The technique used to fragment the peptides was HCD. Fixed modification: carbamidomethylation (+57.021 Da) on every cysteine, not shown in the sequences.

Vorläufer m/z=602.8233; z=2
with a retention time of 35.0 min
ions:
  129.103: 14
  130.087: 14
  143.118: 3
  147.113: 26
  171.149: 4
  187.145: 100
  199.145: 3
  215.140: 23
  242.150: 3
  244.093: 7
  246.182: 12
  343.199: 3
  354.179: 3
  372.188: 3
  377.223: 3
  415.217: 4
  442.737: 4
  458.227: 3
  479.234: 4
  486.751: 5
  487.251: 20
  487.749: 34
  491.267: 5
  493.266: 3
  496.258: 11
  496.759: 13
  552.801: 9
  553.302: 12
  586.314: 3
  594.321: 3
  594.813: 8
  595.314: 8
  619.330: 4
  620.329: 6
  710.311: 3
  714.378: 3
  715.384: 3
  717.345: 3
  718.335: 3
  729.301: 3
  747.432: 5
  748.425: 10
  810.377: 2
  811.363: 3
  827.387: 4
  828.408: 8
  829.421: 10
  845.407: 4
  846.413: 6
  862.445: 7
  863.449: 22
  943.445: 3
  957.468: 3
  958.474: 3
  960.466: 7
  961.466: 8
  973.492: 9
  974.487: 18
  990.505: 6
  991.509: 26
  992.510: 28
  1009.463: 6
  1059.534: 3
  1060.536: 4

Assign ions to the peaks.
147.113  y(1) +K
246.182  y(2) +V
377.223  y(3) +M
491.267  y(4) +N
619.330  y(5) +Q
862.445  y(7) +DK
990.505  y(8) +Q
215.140  b(2) +TL
343.199  b(3) +Q
458.227  b(4) +D
586.314  b(5) +K
714.378  b(6) +Q
129.103  y(1)-H2O
130.087  y(1)-NH3
973.492  y(8)-NH3
486.751  y(8)-H2O++
487.251  y(8)-NH3++
187.145  a(2)
242.150  int LQ
244.093  int QD
372.188  int QDK

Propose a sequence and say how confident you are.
{"TLQDKQNMVK": "near certain, 99%"}

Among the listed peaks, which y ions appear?
y1, y2, y3, y4, y5, y7 and y8.

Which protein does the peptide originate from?
Sorting nexin-9 (SNX9, Q9Y5X1), residues 530 to 539.

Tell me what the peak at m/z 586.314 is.
Ion b(5) is the peak at m/z 586.314: the first 5 residues (TLQDK), charge 1+.